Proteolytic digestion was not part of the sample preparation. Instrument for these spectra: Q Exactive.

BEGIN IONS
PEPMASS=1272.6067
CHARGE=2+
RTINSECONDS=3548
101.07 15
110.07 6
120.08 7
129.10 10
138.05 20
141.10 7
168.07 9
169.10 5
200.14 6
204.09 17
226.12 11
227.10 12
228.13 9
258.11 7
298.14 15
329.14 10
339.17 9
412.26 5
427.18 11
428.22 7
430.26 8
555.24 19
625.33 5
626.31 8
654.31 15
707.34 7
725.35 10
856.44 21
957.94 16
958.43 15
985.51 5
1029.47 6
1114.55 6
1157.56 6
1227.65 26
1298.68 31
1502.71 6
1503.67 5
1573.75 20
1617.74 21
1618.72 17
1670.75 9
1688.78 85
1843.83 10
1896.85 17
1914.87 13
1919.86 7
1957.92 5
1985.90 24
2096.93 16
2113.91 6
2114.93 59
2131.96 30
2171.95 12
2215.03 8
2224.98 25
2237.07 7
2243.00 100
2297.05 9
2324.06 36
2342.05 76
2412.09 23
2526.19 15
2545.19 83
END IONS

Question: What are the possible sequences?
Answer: APQGTGLGFRELAC(cam)DDPEAEQVAL
Confidence in the match: 99%
Runners-up: none close

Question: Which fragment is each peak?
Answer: y(4)+ = 430.26, y(8)+ = 856.44, y(17)+ = 1919.86, b(2)+ = 169.10, b(7)+ = 625.33, b(10)+ = 985.51, b(11)+ = 1114.55, b(12)+ = 1227.65, b(13)+ = 1298.68, b(15)+ = 1573.75, b(16)+ = 1688.78, b(18)+ = 1914.87, b(18)++ = 957.94, b(19)+ = 1985.90, b(20)+ = 2114.93, b(21)+ = 2243.00, b(22)+ = 2342.05, y(4)-H2O+ = 412.26, b(16)-H2O+ = 1670.75, b(18)-H2O+ = 1896.85, b(20)-H2O+ = 2096.93, b(21)-H2O+ = 2224.98, b(22)-H2O+ = 2324.06, a(2)+ = 141.10, QV-CO internal = 200.14, PQ internal = 226.12, PE internal = 227.10, QV internal = 228.13, EQ internal = 258.11, PEA internal = 298.14, AEQ internal = 329.14, PEAE internal = 427.18, PEAEQ internal = 555.24, PEAEQV internal = 654.31, imm. Q = 101.07, imm. F = 120.08

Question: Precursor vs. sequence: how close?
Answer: The calculated m/z is 1272.6054, so the error is +1.0 ppm.

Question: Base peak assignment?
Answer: Ion: b(21)+. m/z: 2243.00. Corresponds to the first 21 residues (APQGTGLGFRELACDDPEAEQ), charge 1+.

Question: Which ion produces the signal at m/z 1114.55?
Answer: At m/z 1114.55: b(11)+, corresponding to the first 11 residues (APQGTGLGFRE), charge 1+.